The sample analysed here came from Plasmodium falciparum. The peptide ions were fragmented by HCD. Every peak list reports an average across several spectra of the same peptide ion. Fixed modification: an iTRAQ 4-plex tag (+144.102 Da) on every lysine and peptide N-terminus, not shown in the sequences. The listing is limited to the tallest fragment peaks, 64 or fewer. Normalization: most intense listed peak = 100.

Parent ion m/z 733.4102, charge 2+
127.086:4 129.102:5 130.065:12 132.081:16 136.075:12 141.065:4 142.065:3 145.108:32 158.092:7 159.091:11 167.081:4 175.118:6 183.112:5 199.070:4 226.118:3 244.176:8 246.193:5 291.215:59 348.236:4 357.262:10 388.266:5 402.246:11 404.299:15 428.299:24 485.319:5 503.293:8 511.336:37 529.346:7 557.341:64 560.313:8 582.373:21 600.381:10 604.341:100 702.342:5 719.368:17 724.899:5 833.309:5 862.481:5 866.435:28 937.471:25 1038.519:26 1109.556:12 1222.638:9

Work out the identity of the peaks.
145.11  intact tag
158.09  y1-NH3
175.12  y1
244.18  b1
357.26  b2
402.25  y4
428.30  b3
503.29  y5
511.34  b4-H2O
529.35  b4
582.37  b5-H2O
600.38  b5
604.34  y6
702.34  y7-NH3
719.37  y7
724.90  prec-NH3^2
862.48  b7
866.44  y8
937.47  y9
1038.52  y10
1109.56  y11
1222.64  y12

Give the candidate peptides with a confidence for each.
VLATAFDTTLGGR
Assignment confidence: confident, 99%